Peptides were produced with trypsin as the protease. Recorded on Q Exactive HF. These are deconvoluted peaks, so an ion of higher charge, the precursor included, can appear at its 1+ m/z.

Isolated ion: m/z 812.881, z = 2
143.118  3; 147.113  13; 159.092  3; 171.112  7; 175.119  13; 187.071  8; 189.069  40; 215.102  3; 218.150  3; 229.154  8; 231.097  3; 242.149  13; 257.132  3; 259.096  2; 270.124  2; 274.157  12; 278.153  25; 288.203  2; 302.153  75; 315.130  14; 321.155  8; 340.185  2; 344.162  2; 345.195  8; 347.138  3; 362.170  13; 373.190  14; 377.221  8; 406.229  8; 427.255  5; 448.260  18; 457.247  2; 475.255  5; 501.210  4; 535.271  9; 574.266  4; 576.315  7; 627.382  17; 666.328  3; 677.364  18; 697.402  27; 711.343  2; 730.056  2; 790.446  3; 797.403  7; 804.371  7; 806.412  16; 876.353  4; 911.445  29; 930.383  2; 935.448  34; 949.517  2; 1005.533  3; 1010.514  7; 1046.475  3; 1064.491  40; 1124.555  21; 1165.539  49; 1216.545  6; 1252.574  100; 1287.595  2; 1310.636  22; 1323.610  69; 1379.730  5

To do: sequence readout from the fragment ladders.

With m/z 812.881 and charge 2+, the precursor has a neutral mass of 1623.747 Da.

y ions: C-terminus first, starting mass water plus a proton (19.018):
y1 147.113: +128.095 = K
y2 278.153: +131.040 = M
y3 377.221: +99.068 = V
y4 448.260: +71.039 = A
y5 576.315: +128.055 = Q
y6 677.364: +101.049 = T
y7 806.412: +129.048 = E
y8 935.448: +129.036 = E
y9 1064.491: +129.043 = E
y10 1165.539: +101.048 = T
y11 1252.574: +87.035 = S
y12 1323.610: +71.036 = A
MH+ - last y ion: 301.14 = an open gap

The b series goes from the N-terminus, and its starting value is a proton (1.007):
b2 189.069: +188.062 = perhaps G + M, or S + T (order unknown)
b3 302.153: +113.084 = L/I
b4 373.190: +71.037 = A

Reading, N- to C-terminus: [gap 188.062]LASTEEETQAVMK (unresolved stretches are given as masses). Each L may be isoleucine.

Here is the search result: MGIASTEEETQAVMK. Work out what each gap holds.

MG accounts for the 188.062 gap (calc. 188.062).
Total: 1623.748 Da calculated, 1623.747 Da from the precursor.

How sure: 0.99
Fragment assignments: 143.118 = int. GI-CO | 147.113 = y1 | 171.112 = int. GI | 189.069 = b2 | 231.097 = int. TE | 242.149 = int. GIA | 274.157 = a3 | 278.153 = y2 | 302.153 = b3 | 345.195 = a4 | 373.190 = b4 | 377.221 = y3 | 448.260 = y4 | 574.266 = y10-H2O(2+) | 576.315 = y5 | 677.364 = y6 | 804.371 = p-NH3(2+) | 806.412 = y7 | 930.383 = b9-H2O | 935.448 = y8 | 1046.475 = y9-H2O | 1064.491 = y9 | 1165.539 = y10 | 1252.574 = y11 | 1323.610 = y12